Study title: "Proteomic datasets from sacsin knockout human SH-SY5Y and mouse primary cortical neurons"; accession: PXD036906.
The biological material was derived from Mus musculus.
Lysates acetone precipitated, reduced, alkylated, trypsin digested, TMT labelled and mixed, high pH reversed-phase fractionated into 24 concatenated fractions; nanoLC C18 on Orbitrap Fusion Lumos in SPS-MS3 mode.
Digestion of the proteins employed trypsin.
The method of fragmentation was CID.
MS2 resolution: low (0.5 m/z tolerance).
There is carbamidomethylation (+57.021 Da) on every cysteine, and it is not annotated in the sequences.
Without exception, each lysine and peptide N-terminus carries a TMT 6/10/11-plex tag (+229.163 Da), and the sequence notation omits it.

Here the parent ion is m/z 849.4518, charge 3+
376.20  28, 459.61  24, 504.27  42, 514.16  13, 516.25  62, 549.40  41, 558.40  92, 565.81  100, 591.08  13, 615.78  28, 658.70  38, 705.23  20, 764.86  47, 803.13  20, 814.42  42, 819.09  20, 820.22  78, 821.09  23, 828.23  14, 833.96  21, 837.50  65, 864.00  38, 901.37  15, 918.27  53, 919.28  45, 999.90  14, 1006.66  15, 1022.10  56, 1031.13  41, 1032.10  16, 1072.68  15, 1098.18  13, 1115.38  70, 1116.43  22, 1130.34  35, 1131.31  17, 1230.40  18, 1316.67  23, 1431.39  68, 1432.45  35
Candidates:
#1 SMEIEVLVDADPVVDNSQK, very strong, 99%
PTMs: only the fixed ones | Chemical formula: C104[13C]8H186N24[15N]2O38S | Calculated mass: 2545.3351 Da | Bonds covered: 13 of 18 | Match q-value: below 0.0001 | From protein: Cytosolic acyl coenzyme A thioester hydrolase (Acot7, Q91V12) | Taxon: Mus musculus
Peak assignments:
376.20: y1
459.61: b6(2+)
504.27: y2
516.25: b7(2+)
558.40: y8(2+)
565.81: b8(2+)
591.08: y3
615.78: y9(2+)
658.70: b10(2+)
705.23: y4
764.86: b12(2+)
803.13: y5-NH3
814.42: b13(2+)
819.09: b5
820.22: y5
821.09: y5 isotope
864.00: b14(2+)
901.37: y6-H2O
918.27: b6
1022.10: b17(2+)
1031.13: b7
1032.10: b7 isotope
1115.38: y8
1116.43: y8 isotope
1130.34: b8
1131.31: b8 isotope
1230.40: y9
1316.67: b10
1431.39: b11
1432.45: b11 isotope